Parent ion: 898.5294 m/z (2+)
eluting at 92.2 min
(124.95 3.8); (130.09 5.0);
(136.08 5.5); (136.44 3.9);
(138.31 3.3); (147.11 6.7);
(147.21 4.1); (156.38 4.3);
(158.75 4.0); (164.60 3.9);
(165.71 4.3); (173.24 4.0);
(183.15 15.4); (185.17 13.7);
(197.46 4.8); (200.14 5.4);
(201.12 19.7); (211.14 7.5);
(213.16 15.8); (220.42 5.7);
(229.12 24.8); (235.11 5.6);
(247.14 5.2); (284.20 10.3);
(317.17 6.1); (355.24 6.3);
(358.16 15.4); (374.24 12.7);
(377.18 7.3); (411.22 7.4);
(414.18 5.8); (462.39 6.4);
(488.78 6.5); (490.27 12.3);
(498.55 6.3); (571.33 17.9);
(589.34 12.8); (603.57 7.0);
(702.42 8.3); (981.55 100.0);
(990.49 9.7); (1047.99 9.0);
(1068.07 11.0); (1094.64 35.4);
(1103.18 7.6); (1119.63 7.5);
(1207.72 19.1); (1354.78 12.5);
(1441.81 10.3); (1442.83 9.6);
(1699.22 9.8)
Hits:
  VIAASFILPELAPLWR	99%
Modified residues: none | Formula: C88H138N20O20 | Monoisotopic mass: 1795.0396 Da | Mass error: +2.6 ppm | Explained intensity: 56% | Backbone bonds with an ion: 8 of 15 | Measured neutral mass: 1795.044 Da | Residues whose order the peaks leave open: V1-I2, P9-A12, P13-R16
Fragment annotation: 981.55 is y_8 | 1094.64 is y_9 | 1207.72 is y_10 | 571.33 is y_4 | 213.16 is b_2 | 183.15 is LP-CO internal | 185.17 is a_2 | 589.34 is b_6 | 374.24 is FIL internal | 1354.78 is y_11 | 1441.81 is y_12 | 284.20 is b_3 | 702.42 is b_7 | 211.14 is LP internal | 411.22 is PELA internal | 377.18 is AASF internal | 355.24 is b_4 | 235.11 is SF internal

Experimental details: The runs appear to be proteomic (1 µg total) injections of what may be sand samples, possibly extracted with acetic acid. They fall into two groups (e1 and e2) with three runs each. Digestion protease: trypsin. Peptide fragmentation: HCD.